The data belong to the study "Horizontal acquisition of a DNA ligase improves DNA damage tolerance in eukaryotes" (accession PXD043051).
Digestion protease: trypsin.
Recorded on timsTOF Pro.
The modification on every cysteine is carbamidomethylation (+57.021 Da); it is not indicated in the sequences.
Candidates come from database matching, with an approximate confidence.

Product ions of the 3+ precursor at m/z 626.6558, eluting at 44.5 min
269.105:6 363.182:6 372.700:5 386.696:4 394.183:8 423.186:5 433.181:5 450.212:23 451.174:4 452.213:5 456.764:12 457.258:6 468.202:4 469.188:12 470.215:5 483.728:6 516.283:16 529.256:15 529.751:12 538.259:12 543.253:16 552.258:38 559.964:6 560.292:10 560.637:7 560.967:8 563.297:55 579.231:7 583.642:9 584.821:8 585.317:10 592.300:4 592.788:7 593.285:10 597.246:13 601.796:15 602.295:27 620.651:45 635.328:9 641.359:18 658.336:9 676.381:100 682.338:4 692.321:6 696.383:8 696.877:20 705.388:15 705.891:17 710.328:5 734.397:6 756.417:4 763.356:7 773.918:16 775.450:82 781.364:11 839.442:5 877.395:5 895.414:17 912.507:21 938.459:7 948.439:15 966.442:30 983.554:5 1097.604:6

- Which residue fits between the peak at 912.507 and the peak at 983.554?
  Peak-to-peak difference 71.047; matches alanine (A), residue mass 71.037.

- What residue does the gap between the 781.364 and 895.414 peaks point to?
  Measured gap 114.050 versus residue mass 114.043: a match to asparagine (N).

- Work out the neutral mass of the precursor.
  Computed: 1876.946 Da. Method: (m/z − 1.00728) × 3.

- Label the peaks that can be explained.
  363.182 y3 +GMR, 450.212 y4 +S, 563.297 y5 +I, 676.381 y6 +L, 775.450 y7 +V, 912.507 y8 +H, 456.764 y8++, 983.554 y9 +A, 1097.604 y10 +N, 584.821 y11++ +A, 641.359 y12++ +L, 705.388 y13++ +Q, 773.918 y14++ +H, 516.283 y14+++, 839.442 y15++ +M, 559.964 y15+++, 583.642 y16+++ +A, 469.188 b4, 597.246 b5 +Q, 710.328 b6 +L, 781.364 b7 +A, 895.414 b8 +N, 966.442 b9 +A, 483.728 b9++, 552.258 b10++ +H, 601.796 b11++ +V, 658.336 b12++ +L, 433.181 y4-NH3, 696.383 y13-H2O++, 696.877 y13-NH3++, 451.174 b4-H2O, 579.231 b5-H2O, 692.321 b6-H2O, 763.356 b7-H2O, 877.395 b8-H2O, 948.439 b9-H2O, 543.253 b10-H2O++, 592.788 b11-H2O++, 593.285 b11-NH3++, 682.338 a6, 938.459 a9, 620.651 precursor-H2O+++, 269.105 int(MH), 394.183 int(ANAH), 468.202 int(AMHQ), 705.891 y13++ isotope

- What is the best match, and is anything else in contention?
  EAMHQLANAHVLISGMR - 0.99